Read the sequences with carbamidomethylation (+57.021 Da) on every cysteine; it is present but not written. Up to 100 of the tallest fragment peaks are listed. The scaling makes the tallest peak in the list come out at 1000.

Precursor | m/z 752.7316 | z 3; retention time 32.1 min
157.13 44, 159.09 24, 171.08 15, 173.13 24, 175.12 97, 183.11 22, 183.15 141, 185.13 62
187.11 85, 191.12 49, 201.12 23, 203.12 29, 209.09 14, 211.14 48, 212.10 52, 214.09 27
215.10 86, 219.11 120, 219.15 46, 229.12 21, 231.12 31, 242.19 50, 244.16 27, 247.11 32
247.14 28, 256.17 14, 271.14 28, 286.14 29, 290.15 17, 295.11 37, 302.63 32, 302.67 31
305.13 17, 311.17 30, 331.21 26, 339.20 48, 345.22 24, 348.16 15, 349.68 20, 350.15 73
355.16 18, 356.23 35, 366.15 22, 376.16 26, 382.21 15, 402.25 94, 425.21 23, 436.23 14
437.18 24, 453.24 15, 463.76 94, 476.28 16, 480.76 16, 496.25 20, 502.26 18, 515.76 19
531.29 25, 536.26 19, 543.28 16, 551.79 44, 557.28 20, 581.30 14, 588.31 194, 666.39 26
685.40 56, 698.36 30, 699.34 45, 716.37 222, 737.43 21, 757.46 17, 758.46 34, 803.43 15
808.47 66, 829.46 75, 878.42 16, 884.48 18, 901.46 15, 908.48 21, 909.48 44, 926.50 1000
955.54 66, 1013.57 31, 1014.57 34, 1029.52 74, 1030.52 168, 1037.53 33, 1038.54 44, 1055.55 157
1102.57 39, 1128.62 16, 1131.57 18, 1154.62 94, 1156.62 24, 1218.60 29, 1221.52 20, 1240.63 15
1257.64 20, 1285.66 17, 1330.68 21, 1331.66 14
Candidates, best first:
- LKNPNVAAFM(+15.99)VEPIQGEAGVR (confident)
Formula: C99H162N28O30S; Theoretical neutral mass: 2255.1732 Da; Precursor mass error: -0.1 ppm; Intensity explained: 66%; Bond coverage: 16 of 20; Protein match: Ornithine aminotransferase (EmuJ_001032200, U6I0U1); Location: 191-211; Observed mass: 2255.173 Da; Order not shown by the fragments: L1-K2, P4-V6, G19-V20
Assignments:
* 175.12 = y1
* 183.15 = internal PI-CO
* 191.12 = internal AF-CO
* 201.12 = internal VE-CO
* 211.14 = internal PI
* 212.10 = internal NP
* 219.11 = internal AF
* 229.12 = internal VE
* 242.19 = b2
* 247.11 = internal M(+15.99)V
* 290.15 = internal AAF
* 295.11 = internal FM(+15.99)
* 311.17 = internal PNV
* 331.21 = y3
* 339.20 = b3-NH3
* 349.68 = y7-H2O^2+
* 356.23 = b3
* 366.15 = internal AFM(+15.99)
* 376.16 = internal M(+15.99)VE
* 382.21 = internal PNVA
* 402.25 = y4
* 425.21 = internal NPNV
* 437.18 = internal AAFM(+15.99)
* 453.24 = internal PNVAA
* 463.76 = y9^2+
* 531.29 = y5
* 543.28 = b10-NH3^2+
* 551.79 = b10^2+
* 588.31 = y6
* 666.39 = b6
* 698.36 = y7-H2O
* 699.34 = y7-NH3
* 716.37 = y7
* 737.43 = b7
* 808.47 = b8
* 829.46 = y8
* 909.48 = y9-NH3
* 926.50 = y9
* 955.54 = b9
* 1037.53 = y10-H2O
* 1055.55 = y10
* 1102.57 = b10
* 1154.62 = y11
* 1330.68 = b12

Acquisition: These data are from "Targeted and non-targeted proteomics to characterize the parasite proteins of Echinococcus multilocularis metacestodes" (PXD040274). Sample organism: Echinococcus multilocularis. Peptides were generated by digestion with trypsin. The peptide ions were fragmented by HCD.